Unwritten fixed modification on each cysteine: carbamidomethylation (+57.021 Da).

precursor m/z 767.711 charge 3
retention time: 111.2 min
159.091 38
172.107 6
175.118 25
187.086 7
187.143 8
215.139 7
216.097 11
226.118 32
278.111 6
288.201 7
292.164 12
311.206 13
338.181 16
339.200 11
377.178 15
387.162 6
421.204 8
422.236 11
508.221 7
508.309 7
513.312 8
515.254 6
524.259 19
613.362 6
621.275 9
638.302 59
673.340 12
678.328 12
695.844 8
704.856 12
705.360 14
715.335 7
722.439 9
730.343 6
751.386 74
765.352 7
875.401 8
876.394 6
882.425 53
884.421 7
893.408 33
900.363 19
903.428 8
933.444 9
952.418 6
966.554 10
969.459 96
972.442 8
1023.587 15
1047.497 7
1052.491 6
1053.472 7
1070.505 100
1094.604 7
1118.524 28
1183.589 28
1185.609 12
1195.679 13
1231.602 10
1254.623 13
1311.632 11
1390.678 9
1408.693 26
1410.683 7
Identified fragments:
- 175.118: y1 +R
- 338.181: y2 +Y
- 524.259: y3 +W
- 638.302: y4 +N
- 751.386: y5 +L
- 882.425: y6 +M
- 969.459: y7 +S
- 1070.505: y8 +T
- 1183.589: y9 +L
- 1254.623: y10 +A
- 1408.693: y12 +PG
- 704.856: y12^2+
- 292.164: b2 +YK
- 421.204: b3 +E
- 678.328: b5 +AW
- 765.352: b6 +S
- 893.408: b7 +Q
- 1047.497: b9 +PG
- 1118.524: b10 +A
- 1231.602: b11 +L
- 621.275: y4-NH3
- 1052.491: y8-H2O
- 1053.472: y8-NH3
- 1390.678: y12-H2O
- 695.844: y12-H2O^2+
- 875.401: b7-H2O
- 876.394: b7-NH3
- 187.143: LT-CO internal
- 215.139: LT internal
- 216.097: SQ internal
- 226.118: QP internal
- 339.200: PGAL internal
- 387.162: EAW internal
- 159.091: imm W
- 705.360: y12^2+ M+1
Ranked matches:
1) YKEAWSQPGALTSMLNWYR: 0.99
PTMs: none; Formula: C106H153N27O29S; Intensity explained: 76%; Backbone bonds with an ion: 15 of 18; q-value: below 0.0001; Source protein: Hydrolase (BATR1942_01860, A0ABN3Z783); Protein positions: 193-211; Observed mass: 2300.111 Da

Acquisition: The origin of the sample is Bacillus atrophaeus ATCC 9372. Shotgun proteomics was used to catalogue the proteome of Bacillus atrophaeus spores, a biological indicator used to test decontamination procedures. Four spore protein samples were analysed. Sample details: strain: ATCC 9372; material: spores; extract: SDS-PAGE single band, trypsin digest. Protein digestion was performed with trypsin. The experiment used Q Exactive HF as its mass spectrometer.